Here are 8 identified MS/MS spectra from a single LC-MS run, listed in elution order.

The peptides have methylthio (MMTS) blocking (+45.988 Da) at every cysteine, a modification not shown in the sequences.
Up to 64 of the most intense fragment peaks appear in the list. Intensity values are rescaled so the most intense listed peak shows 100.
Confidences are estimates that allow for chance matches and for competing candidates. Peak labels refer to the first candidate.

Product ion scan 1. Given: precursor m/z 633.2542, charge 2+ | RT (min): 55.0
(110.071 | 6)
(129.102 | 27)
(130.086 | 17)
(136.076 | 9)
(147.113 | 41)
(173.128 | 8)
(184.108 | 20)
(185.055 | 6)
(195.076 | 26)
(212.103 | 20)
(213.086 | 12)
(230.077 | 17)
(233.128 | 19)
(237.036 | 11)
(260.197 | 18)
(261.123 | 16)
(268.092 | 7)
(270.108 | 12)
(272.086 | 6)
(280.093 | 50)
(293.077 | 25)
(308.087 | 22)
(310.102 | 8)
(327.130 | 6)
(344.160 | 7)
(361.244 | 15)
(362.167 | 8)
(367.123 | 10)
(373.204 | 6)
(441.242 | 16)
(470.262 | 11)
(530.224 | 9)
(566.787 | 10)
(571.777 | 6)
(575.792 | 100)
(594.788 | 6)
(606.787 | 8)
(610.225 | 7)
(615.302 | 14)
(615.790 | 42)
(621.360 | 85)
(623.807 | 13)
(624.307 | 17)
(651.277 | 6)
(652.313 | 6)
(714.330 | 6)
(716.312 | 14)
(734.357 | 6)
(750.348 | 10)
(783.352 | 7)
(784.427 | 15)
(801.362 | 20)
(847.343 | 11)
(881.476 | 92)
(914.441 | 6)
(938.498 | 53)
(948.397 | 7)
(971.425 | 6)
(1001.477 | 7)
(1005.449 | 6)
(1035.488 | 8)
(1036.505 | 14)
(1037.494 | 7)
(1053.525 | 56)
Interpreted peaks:
147.113,y1
129.102,y1-18
801.362,y7
130.086,y1-17
237.036,a2
136.076,Imm-Y
783.352,y7-18
1001.477,y9
914.441,y8
714.330,y6
Top candidate: DCSLSYTSESK
Assignment confidence: 90%
Other possibilities: none
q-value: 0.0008

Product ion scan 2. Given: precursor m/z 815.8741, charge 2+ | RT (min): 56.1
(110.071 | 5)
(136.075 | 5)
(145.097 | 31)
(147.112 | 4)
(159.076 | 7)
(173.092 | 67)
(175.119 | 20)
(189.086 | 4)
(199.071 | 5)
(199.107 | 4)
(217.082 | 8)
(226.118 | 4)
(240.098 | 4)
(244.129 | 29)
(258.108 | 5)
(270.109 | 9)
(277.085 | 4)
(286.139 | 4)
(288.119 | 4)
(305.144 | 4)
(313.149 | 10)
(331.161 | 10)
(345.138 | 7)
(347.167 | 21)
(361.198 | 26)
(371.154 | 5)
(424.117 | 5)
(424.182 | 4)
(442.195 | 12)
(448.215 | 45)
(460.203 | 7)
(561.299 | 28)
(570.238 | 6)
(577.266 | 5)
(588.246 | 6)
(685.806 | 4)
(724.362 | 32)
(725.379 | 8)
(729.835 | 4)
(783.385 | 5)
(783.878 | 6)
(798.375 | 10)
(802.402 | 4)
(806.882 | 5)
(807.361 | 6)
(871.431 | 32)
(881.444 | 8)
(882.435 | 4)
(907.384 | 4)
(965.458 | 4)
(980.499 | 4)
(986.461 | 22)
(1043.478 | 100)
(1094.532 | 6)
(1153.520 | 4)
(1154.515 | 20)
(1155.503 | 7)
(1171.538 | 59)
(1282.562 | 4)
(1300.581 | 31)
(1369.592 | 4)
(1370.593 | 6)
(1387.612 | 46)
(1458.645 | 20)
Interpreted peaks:
1043.478,y9
173.092,b2
1171.538,y10
1387.612,y12
448.215,y4
871.431,y7
724.362,y6
1300.581,y11
145.097,a2
244.129,b3
561.299,y5
986.461,y8
347.167,y3
1458.645,y13
175.119,y1
1154.515,y10-17
442.195,b5-18
313.149,b4-18
331.161,b4
270.109,int(ASE-18)
217.082,int(SE)
460.203,b5
159.076,int(AS)
345.138,int(SEQ)
1370.593,y12-17
807.361,precursor-17^2
258.108,int(EQ)
199.071,int(SE-18)
136.075,Imm-Y
577.266,y10-18^2
1282.562,y11-18
189.086,int(SE-28)
1153.520,y10-18
288.119,int(ASE)
240.098,int(EQ-18)
226.118,b3-18
729.835,y13^2
1369.592,y12-18
907.384,b9
Top candidate: TAASEQGDFYITGDR
Assignment confidence: 99%
Other possibilities: none
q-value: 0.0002

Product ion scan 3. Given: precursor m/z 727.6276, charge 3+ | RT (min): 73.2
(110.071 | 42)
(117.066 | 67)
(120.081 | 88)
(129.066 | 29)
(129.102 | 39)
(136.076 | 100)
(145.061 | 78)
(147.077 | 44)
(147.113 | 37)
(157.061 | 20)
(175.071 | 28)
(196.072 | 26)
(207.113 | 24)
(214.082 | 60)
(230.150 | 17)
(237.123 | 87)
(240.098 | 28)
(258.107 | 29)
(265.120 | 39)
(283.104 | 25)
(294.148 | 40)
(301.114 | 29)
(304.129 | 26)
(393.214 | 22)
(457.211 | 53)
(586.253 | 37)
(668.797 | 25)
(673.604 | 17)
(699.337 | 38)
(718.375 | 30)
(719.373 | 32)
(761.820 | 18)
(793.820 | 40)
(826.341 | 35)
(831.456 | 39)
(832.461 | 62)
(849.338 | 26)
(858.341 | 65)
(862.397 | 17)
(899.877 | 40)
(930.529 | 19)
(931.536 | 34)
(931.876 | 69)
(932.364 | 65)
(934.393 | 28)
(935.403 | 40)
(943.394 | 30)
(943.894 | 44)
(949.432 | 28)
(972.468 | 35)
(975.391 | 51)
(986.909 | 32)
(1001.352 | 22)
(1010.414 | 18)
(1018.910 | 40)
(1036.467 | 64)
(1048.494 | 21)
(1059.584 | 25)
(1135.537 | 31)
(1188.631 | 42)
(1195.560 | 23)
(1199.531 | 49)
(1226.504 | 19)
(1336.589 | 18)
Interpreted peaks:
136.076,Imm-Y
120.081,Imm-F
145.061,b2
931.876,y14^2
117.066,a2
858.341,y13^2
1036.467,y8
214.082,b3-18
457.211,y3
975.391,y15^2
1199.531,y9
943.894,y15-64^2 isotope
147.077,int(SS-28)
110.071,Imm-H
793.820,y12^2
899.877,y14-64^2
1018.910,y16^2
294.148,y2
129.102,y1-18
699.337,y5
147.113,y1
586.253,y4
826.341,y13-64^2
972.468,y8-64
986.909,y16-64^2
1135.537,y9-64
943.394,y15-64^2
301.114,b4-18
949.432,y7
175.071,int(SS)
849.338,y13-18^2
668.797,y10^2
393.214,y3-64
157.061,int(SS-18)
1336.589,y10
761.820,y12-64^2
862.397,y6
230.150,y2-64
Top candidate: GSSSFECTHYSSYLEYM(+15.99)K
Assignment confidence: 99%
Other possibilities: none
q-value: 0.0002

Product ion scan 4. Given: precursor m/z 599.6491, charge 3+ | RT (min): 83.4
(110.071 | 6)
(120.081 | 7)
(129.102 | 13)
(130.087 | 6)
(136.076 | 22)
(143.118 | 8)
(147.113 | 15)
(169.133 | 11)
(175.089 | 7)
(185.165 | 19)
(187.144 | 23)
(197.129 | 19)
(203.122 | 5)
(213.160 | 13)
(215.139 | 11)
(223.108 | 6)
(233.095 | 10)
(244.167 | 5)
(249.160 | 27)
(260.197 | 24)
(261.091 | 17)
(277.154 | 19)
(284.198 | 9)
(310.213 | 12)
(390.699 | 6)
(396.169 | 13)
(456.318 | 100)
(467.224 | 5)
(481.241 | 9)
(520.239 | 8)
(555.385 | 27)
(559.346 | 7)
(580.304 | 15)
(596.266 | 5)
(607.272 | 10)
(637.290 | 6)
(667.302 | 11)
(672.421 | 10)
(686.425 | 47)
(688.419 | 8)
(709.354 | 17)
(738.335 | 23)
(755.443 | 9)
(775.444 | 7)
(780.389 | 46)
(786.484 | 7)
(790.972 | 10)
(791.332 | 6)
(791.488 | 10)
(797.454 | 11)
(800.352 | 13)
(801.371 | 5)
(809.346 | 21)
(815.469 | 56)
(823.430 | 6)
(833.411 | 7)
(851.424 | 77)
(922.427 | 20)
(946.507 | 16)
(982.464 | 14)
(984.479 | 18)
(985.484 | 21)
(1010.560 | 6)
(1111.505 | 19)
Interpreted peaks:
456.318,y4
851.424,b8
815.469,y7
686.425,y6
780.389,b7
555.385,y5
260.197,y2
187.144,a2
197.129,b2-18
1111.505,b10
261.091,int(ME)
709.354,b6
946.507,y8
147.113,y1
580.304,b5
982.464,b9
129.102,y1-18
310.213,int(PVL)
797.454,y7-18
215.139,b2
233.095,int(ME-28)
481.241,b4
833.411,b8-18
130.087,y1-17
823.430,a8
110.071,Imm-H
390.699,b7^2
467.224,int(TEHV)
Top candidate: ITEHVEAAMEMVPVLK
Assignment confidence: 99%
Other possibilities: none
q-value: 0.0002
Apparently also in the isolation window: VIALYDFEAR, 2+, precursor 598.82. Ions: b2 213.160, b3 284.198, y5 637.290, y6 800.352, y8 984.479

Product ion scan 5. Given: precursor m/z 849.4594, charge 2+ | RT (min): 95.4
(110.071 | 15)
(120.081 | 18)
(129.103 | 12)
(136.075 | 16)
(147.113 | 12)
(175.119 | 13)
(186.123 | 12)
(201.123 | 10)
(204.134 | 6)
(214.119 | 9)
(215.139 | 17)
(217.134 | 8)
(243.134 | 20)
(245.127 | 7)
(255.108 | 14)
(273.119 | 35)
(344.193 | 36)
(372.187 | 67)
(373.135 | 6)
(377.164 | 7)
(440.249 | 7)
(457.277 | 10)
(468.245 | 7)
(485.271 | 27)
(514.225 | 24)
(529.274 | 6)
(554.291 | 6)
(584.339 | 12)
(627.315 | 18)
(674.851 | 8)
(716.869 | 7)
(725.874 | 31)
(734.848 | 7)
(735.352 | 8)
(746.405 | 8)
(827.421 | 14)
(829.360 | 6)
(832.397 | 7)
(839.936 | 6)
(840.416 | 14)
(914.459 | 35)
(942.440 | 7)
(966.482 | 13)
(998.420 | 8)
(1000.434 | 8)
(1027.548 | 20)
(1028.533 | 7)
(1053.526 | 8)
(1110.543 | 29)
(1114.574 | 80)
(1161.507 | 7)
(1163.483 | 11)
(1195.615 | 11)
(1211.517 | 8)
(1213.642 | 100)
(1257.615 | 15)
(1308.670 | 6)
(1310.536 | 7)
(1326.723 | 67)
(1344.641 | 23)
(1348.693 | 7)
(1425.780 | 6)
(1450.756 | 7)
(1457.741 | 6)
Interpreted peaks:
1213.642,y11
1114.574,y10
1326.723,y12
372.187,b4
344.193,a4
273.119,b3
914.459,y8
485.271,b5
514.225,y4
1027.548,y9
627.315,y5
110.071,Imm-H
827.421,y7
255.108,b3-18
186.123,int(NV-28)
147.113,y1
129.103,y1-18
584.339,b6
201.123,int(SL)
457.277,a5
214.119,int(NV)
377.164,y3
468.245,b5-17
245.127,a3
1425.780,y13
Top candidate: GTNVIVSLSSILHDDK
Assignment confidence: 99%
Other possibilities: none
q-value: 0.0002

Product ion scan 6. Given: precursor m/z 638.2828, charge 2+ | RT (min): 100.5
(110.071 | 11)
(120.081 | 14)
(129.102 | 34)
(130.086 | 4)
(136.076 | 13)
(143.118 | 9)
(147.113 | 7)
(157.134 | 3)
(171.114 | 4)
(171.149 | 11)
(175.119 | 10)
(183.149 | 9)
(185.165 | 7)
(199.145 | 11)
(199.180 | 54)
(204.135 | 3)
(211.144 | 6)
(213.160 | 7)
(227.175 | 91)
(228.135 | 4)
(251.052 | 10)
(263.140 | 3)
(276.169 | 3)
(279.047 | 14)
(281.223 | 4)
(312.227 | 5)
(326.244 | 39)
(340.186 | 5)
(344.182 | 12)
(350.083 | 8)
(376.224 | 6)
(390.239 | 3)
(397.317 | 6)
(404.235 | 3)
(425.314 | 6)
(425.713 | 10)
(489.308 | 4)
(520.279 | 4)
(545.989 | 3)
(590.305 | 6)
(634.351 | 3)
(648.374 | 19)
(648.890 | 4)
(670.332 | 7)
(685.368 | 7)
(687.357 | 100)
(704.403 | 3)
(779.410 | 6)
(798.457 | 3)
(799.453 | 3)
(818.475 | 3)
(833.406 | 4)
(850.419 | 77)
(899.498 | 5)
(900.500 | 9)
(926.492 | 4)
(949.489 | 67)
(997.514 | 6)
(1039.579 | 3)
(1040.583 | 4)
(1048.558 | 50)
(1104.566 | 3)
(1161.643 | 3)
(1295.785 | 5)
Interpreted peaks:
129.102,y1-18
648.374,y6
279.047,b2
120.081,Imm-F
251.052,a2
350.083,b3
147.113,y1
779.410,y7
997.514,y9
926.492,y8
130.086,y1-17
204.135,y2
Top candidate: CEAFMPFSIGK
Assignment confidence: 90%
Other possibilities: none
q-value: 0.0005
Apparently also in the isolation window: LLVVYPWTQR, 2+, precursor 637.87. Ions: y1 175.119, b2 227.175, b3 326.244, b4 425.314, y4 590.305, y5 687.357, y6 850.419, y7 949.489, y8 1048.558, y9 1161.643

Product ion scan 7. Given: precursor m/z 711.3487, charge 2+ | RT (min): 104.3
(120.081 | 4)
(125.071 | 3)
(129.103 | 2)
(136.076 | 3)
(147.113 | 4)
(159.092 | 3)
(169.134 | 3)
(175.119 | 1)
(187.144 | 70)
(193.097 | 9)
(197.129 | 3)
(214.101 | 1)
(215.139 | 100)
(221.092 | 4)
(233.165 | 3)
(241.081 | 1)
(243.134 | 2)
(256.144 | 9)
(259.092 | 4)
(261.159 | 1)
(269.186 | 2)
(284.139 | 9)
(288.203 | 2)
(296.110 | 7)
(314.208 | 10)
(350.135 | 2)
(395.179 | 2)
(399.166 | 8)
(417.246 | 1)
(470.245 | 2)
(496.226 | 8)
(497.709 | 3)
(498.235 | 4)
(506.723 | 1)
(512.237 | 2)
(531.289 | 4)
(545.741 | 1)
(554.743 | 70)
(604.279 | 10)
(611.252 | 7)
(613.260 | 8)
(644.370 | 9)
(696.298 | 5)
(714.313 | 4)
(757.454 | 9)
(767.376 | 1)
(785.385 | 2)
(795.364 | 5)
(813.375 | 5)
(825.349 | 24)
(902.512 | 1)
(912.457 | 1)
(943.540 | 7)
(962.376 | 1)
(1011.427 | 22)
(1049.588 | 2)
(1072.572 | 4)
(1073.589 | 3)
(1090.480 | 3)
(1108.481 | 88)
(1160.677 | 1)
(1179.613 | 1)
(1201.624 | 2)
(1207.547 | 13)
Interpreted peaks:
215.139,b2
1108.481,y9
554.743,y9^2
187.144,a2
825.349,y7
1011.427,y8
1207.547,y10
604.279,y10^2
314.208,b3
256.144,int(PW-28)
284.139,int(PW)
399.166,int(PWD)
613.260,int(PWDVD)
496.226,y4
296.110,y2
611.252,y5
147.113,y1
498.235,int(VPWD)
714.313,int(PWDVDT)
1090.480,y9-18
159.092,Imm-W
497.709,y8-17^2
197.129,b2-18
129.103,y1-18
395.179,y3
545.741,y9-18^2
Top candidate: TIVPWDVDTVCK
Assignment confidence: 99%
Other possibilities: none
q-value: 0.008
Apparently also in the isolation window: GYEEWLLNEIR, 2+, precursor 711.36. Ions: y1 175.119, b2 221.092, y2 288.203, b3 350.135, y3 417.246, y4 531.289, y5 644.370, y6 757.454, y7 943.540, y8 1072.572, y9 1201.624

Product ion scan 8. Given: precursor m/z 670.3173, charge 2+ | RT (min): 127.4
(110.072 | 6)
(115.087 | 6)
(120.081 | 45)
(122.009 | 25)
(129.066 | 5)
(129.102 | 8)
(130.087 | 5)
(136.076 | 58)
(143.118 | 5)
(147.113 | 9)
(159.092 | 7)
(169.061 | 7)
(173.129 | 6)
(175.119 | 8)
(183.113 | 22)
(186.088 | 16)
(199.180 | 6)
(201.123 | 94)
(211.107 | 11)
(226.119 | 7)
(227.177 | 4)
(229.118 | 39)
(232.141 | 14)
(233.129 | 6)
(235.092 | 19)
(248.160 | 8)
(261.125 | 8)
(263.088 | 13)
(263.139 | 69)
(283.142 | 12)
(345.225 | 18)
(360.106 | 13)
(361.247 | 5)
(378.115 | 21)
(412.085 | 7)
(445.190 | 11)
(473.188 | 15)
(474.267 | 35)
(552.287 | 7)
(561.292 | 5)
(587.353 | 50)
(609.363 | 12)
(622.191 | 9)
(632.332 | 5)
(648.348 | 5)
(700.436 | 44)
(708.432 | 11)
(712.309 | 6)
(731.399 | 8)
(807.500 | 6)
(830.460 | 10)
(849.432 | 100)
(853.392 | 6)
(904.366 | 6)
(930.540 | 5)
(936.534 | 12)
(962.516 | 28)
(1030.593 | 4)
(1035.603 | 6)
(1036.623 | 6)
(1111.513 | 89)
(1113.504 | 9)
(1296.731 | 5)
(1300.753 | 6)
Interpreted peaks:
849.432,y7
201.123,a2
1111.513,y9
587.353,y5
700.436,y6
229.118,b2
474.267,y4
962.516,y8
378.115,b3
235.092,int(CL-28)
345.225,y3
473.188,b4-18
232.141,y2
360.106,b3-18
263.088,int(CL)
211.107,b2-18
622.191,b5-18
175.119,y1
412.085,int(CLC)
199.180,int(LL-28)
227.177,int(LL)
Top candidate: EVCLCLLELGR
Assignment confidence: 99%
Other possibilities: none
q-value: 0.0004
Apparently also in the isolation window: GQESFYPYVEVVFTITK, 3+, precursor 669.68. Ions: y1 147.113, b2 186.088, y2 248.160, y3 361.247, y5 609.363, y6 708.432, y7 807.500, y9 1035.603

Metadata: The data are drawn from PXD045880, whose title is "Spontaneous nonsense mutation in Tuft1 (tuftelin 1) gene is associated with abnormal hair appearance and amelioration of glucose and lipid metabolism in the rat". Organism: Rattus norvegicus. Experimental condition: strain: BXH6 recombinant inbred; material: liver; genotype: wild type. For digestion, trypsin was used. Fragmentation: HCD; instrument: Orbitrap Exploris 480.